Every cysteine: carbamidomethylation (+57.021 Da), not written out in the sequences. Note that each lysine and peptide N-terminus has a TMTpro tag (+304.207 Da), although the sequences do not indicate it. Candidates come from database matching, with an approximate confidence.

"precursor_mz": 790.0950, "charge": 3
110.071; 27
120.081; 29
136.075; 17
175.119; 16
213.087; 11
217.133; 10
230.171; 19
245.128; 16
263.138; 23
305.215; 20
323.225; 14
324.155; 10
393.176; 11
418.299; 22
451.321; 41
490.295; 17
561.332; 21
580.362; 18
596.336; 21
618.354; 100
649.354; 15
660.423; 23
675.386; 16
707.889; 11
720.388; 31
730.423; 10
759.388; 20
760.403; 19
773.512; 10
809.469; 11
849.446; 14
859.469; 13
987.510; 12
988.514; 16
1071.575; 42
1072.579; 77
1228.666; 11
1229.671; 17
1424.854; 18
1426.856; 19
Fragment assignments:
ion	m/z
y1	175.12
intact tag	305.22
int. PPE	324.16
b2	490.30
b3	561.33
b4	618.35
y10	1071.58
Top candidate: GQAGPPESLGVPTAQEASVLR, fairly high, 90%
Modifications: only the fixed ones; Chemical formula: C96[13C]7H171N27[15N]2O34; Theoretical neutral mass: 2367.2719 Da; Share of listed intensity explained: 26%; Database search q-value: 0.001; From protein: Nuclear receptor corepressor 2 (NCOR2, Q9Y618); Location: 1176-1196; Organism: Homo sapiens; Measured neutral mass: 2367.263 Da; Order not shown by the fragments: G1-Q2, P5-V11, P12-L20

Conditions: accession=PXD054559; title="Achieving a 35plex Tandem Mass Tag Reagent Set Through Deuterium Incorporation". Sample: Homo sapiens. The protease used was trypsin. Fragmented using HCD.